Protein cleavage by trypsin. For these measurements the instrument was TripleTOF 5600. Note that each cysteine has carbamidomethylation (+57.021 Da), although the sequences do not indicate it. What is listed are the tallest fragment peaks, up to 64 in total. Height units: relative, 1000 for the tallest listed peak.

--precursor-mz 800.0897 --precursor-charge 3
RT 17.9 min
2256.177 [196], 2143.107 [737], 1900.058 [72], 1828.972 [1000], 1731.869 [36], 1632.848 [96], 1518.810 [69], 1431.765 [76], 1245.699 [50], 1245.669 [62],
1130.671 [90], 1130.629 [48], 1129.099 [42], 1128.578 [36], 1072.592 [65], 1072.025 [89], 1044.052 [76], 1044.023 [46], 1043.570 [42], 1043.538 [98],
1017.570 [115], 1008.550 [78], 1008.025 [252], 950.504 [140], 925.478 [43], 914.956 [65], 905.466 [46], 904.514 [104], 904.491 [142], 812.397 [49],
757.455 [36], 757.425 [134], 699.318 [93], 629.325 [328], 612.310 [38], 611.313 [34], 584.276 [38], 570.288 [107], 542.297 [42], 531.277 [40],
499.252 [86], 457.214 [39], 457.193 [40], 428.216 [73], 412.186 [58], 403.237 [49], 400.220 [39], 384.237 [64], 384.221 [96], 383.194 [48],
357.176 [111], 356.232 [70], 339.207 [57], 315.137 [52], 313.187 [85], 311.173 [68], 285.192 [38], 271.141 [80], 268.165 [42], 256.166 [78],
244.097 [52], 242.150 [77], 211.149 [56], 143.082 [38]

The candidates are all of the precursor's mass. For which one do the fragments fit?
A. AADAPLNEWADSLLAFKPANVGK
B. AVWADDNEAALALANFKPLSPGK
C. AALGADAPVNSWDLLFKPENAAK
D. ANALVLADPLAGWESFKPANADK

C, i.e. AALGADAPVNSWDLLFKPENAAK.

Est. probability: 99%
Explained peaks:
- 403.237: y4+
- 629.325: y6+
- 757.425: y7+
- 904.491: y8+
- 1017.570: y9+
- 1130.671: y10+
- 1245.669: y11+
- 1431.765: y12+
- 1518.810: y13+
- 1632.848: y14+
- 1828.972: y16+
- 950.504: y17++
- 1008.025: y18++
- 1043.538: y19++
- 2143.107: y20+
- 1072.025: y20++
- 2256.177: y21+
- 1128.578: y21++
- 143.082: b2+
- 256.166: b3+
- 313.187: b4+
- 384.221: b5+
- 499.252: b6+
- 570.288: b7+
- 611.313: y6-H2O+
- 612.310: y6-NH3+
- 925.478: b18-NH3++
- 285.192: a4+
- 356.232: a5+
- 542.297: a7+
- 242.150: ALG internal
- 268.165: APV internal
- 311.173: PVN internal
- 357.176: LGAD internal
- 383.194: DAPV internal
- 412.186: PENA internal